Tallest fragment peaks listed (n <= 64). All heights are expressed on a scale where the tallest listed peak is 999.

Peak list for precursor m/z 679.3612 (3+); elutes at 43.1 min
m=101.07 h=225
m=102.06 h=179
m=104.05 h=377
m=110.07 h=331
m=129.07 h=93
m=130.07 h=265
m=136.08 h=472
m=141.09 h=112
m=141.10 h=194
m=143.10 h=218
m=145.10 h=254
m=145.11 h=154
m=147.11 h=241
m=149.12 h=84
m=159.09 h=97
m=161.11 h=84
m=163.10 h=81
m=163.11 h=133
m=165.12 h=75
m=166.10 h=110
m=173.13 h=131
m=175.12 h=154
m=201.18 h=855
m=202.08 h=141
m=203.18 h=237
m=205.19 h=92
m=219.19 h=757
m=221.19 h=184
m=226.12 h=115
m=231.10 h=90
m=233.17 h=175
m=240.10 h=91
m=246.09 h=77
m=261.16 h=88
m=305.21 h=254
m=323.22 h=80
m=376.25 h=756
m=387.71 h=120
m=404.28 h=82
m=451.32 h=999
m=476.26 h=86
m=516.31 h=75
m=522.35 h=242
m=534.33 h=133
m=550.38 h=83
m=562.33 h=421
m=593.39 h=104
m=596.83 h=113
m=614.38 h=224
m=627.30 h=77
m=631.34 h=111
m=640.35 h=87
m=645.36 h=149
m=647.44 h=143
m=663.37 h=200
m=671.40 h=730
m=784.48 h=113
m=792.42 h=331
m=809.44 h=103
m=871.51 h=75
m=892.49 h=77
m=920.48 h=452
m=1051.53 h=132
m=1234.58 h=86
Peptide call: (itraq8)-AWTEQMNSLGYK(itraq8)
Probability: 0.99
Mods: an iTRAQ 8-plex tag on the N-terminus and an iTRAQ 8-plex tag on K12; Chemical formula: C77[13C]14H142N22[15N]2O26S; Monoisotopic mass: 2035.0658 Da; Mass error: -2.0 ppm; Intensity explained: 48%; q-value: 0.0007; Precursor neutral mass: 2035.062 Da
Peak assignments:
451.32	y1
376.25	b1
671.40	y3
136.08	imm Y
920.48	b5
562.33	b2
104.05	imm M
792.42	b4
305.21	intact tag
101.07	imm Q
614.38	y2
663.37	b3
102.06	imm E
645.36	b3-18
202.08	NS internal
534.33	a2
784.48	y4
159.09	imm W
231.10	TE internal
1234.58	b8-18
246.09	MN internal
871.51	y5

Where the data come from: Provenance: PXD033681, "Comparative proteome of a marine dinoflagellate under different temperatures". The material is from Prorocentrum donghaiense. Sample conditions: material: cells; medium: K medium in filtered seawater (30 psu); itraq mix: 19, 22, 25 and 28 °C, two biological replicates each. Protease used: trypsin. Setup: Q Exactive, HCD.